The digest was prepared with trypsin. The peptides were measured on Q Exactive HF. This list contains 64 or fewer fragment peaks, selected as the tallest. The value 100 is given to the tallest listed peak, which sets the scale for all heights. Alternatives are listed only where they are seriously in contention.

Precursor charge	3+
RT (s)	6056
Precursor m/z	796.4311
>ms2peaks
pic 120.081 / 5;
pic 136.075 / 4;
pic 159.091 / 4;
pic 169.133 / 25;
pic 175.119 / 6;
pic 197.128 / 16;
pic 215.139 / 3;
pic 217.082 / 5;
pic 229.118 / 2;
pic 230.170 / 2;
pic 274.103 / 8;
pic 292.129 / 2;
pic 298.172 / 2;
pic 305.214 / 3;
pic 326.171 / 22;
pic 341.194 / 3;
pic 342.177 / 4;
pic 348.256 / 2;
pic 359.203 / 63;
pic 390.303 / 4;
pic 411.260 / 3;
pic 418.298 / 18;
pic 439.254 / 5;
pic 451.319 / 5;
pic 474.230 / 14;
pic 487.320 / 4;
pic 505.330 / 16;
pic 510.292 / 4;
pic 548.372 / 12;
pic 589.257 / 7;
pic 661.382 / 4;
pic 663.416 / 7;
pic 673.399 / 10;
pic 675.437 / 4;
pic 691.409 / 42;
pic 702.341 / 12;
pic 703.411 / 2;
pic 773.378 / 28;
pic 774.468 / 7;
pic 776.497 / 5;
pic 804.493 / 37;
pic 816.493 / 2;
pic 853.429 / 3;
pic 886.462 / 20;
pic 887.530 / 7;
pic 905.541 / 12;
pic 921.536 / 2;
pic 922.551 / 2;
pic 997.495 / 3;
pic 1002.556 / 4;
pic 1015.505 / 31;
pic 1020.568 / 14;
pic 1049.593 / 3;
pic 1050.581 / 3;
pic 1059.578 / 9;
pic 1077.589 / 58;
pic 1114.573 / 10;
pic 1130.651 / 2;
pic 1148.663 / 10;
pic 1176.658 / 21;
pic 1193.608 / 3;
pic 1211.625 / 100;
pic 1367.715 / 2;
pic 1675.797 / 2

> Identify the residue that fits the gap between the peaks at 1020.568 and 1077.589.
Subtraction gives 57.021, which matches the residue mass of glycine (G) (57.021).

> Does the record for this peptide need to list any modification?
Yes, it carries a TMTpro tag on the N-terminus and deamidation on N6.

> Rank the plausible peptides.
* [TMTpro]-ISWLTN[Deamidated]GVPVEIALDDPSR | near certain

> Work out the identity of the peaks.
y1: 175.119
y3: 359.203
y4: 474.230
y5: 589.257
y6: 702.341
y7: 773.378
y8: 886.462
y9: 1015.505
y10: 1114.573
y11: 1211.625
y13: 1367.715
b1: 418.298
b2: 505.330
b3: 691.409
b4: 804.493
b5: 905.541
b6: 1020.568
b7: 1077.589
b8: 1176.658
y3-18: 341.194
y3-17: 342.177
y9-18: 997.495
y11-18: 1193.608
b2-18: 487.320
b3-18: 673.399
b5-18: 887.530
b6-18: 1002.556
b7-18: 1059.578
a1: 390.303
a3: 663.416
a4: 776.497
a7: 1049.593
a8: 1148.663
internal VP-28: 169.133
internal VP: 197.128
internal LT: 215.139
internal TN[Deamidated]: 217.082
internal VE: 229.118
internal TN[Deamidated]G: 274.103
internal PVE: 326.171
internal PVEI: 439.254
internal PVEIA: 510.292
imm W: 159.091
cleaved tag: 305.214

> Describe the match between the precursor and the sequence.
Theory gives m/z 796.4308; the error is then +0.4 ppm.

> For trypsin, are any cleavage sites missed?
None.

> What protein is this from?
Neuronal cell adhesion molecule (Nrcam, P97686), residues 392 to 410; it is shared, with other genes numbering 4.

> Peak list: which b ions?
b1, b2, b3, b4, b5, b6, b7 and b8.